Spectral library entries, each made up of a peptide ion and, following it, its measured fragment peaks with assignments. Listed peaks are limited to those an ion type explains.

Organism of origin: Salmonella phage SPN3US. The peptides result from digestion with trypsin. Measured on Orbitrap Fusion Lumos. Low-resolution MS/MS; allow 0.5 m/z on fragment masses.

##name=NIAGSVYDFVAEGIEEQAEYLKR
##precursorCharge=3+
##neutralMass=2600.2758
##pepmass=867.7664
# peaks
120.09; 11% imm F
136.13; 6% imm Y
175.07; 11% y1
200.15; 100% a2
228.13; 35% b2
282.16; 4% b3-NH3
299.23; 13% b3
303.21; 5% y2
416.30; 5% y3
425.18; 4% b5-H2O
426.11; 8% b5-NH3
443.15; 3% b5
524.31; 3% b6-H2O
579.35; 5% y4
708.42; 8% y5
768.58; 8% y13++
779.46; 6% y6
891.69; 11% y15++
907.45; 6% y7
967.49; 3% b9
1030.71; 9% y17++
1036.48; 7% y8
1165.59; 10% y9
1166.52; 5% y9 isotope
1187.87; 9% y21++
Estimated confidence: 99%

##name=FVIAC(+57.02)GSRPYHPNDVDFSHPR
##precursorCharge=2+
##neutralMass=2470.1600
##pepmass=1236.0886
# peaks
110.15; 5% imm H
157.07; 4% y1-H2O
158.01; 8% y1-NH3
175.01; 19% y1
247.11; 5% b2
255.12; 7% y2-NH3
272.30; 29% y2
409.13; 5% y3
643.34; 100% y5
644.27; 11% y5 isotope
758.40; 6% y6
839.49; 8% y7-H2O
857.40; 47% y7
858.25; 8% y7 isotope
869.18; 10% y14++
891.41; 9% b8
892.60; 6% b8 isotope
912.40; 5% y15++
1031.84; 10% b18++
1100.51; 8% b19++
1151.51; 4% b10
1288.63; 7% b11
Estimated confidence: 99%

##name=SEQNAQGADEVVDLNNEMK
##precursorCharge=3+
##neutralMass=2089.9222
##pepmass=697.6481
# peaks
129.11; 21% y1-H2O
147.17; 28% y1
217.09; 20% b2
278.17; 15% y2
345.10; 19% b3
389.16; 10% y3-H2O
459.12; 18% b4
503.20; 16% y4-H2O
521.21; 20% y4
530.20; 26% b5
635.18; 42% y5
636.19; 15% y5 isotope
641.21; 16% b6-NH3
658.25; 20% b6
688.97; 28% y12++
748.33; 39% y6
749.36; 19% y6 isotope
769.29; 15% b8-NH3
817.30; 11% y15++
863.32; 100% y7
864.37; 55% y7 isotope
901.39; 12% b9
945.42; 11% y8-NH3
962.39; 81% y8
963.40; 57% y8 isotope
1030.34; 15% b10
1061.46; 11% y9
Estimated confidence: 99%

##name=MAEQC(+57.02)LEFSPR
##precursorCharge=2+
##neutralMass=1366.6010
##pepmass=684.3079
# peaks
120.12; 11% imm F
158.06; 15% y1-NH3
175.12; 100% y1
203.14; 55% b2
255.14; 18% y2-NH3
272.24; 36% y2
332.15; 20% b3
341.20; 14% y3-H2O
359.22; 52% y3
460.25; 13% b4
506.24; 55% y4
620.23; 16% b5
635.27; 65% y5
675.39; 12% precursor-H2O++
748.33; 50% y6
908.35; 74% y7
1036.36; 40% y8
1165.43; 22% y9
Estimated confidence: 99%